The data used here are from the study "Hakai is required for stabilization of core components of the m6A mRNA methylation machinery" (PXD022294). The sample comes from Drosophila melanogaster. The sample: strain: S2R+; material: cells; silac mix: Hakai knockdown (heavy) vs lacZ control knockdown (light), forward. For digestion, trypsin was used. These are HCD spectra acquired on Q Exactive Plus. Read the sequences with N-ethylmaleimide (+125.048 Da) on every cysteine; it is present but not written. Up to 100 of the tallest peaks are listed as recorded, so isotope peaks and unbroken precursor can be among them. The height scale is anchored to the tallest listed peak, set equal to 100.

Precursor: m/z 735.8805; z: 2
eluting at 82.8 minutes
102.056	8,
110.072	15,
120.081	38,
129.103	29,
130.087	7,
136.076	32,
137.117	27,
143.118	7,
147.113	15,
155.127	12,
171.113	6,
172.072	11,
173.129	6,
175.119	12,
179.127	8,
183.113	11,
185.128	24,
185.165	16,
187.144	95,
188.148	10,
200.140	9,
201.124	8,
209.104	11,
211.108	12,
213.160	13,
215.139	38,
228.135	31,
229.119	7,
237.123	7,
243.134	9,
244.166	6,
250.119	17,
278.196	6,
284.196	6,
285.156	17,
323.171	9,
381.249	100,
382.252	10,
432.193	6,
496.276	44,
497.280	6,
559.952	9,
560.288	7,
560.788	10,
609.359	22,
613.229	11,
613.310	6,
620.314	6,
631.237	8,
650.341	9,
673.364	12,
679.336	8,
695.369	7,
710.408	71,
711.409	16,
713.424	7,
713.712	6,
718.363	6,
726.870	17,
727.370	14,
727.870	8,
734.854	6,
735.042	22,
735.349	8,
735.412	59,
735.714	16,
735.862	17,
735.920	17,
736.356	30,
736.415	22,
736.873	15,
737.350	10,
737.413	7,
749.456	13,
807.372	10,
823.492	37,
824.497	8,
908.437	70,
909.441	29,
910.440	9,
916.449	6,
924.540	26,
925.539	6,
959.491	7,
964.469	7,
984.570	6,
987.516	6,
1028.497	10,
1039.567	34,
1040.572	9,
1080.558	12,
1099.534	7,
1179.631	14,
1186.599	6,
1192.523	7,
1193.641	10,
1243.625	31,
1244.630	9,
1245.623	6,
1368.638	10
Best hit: INGM[+15.9949]DTLTIDPVR[+10.0083], 0.99
PTMs: oxidation on M4 and a heavy SILAC label on R13 | Molecular formula: C55[13C]6H105N13[15N]4O22S | Calculated monoisotopic mass: 1469.7423 Da | Mass error: +2.8 ppm | Matched intensity: 38% | Precursor neutral mass: 1469.746 Da | Order taken from the database: none
Peak identities:
- 185.13: y(1)
- 200.14: a(2)
- 211.11: b(2)-NH3
- 228.14: b(2)
- 284.20: y(2)
- 285.16: b(3)
- 381.25: y(3)
- 382.25: y(3) 13C
- 432.19: b(4)
- 496.28: y(4)
- 497.28: y(4) 13C
- 609.36: y(5)
- 613.31: y(11)-H2O^2+
- 631.24: b(6)-NH3
- 679.34: y(12)^2+
- 710.41: y(6)
- 711.41: y(6) 13C
- 726.87: prec-H2O^2+
- 727.37: prec-H2O^2+ 13C
- 727.87: prec-H2O^2+ 13C2
- 823.49: y(7)
- 824.50: y(7) 13C
- 924.54: y(8)
- 925.54: y(8) 13C
- 1039.57: y(9)
- 1040.57: y(9) 13C
- 1179.63: y(11)-CH4SO
- 1186.60: y(10)
- 1243.63: y(11)
- 1244.63: y(11) 13C
- 1245.62: y(11) 13C2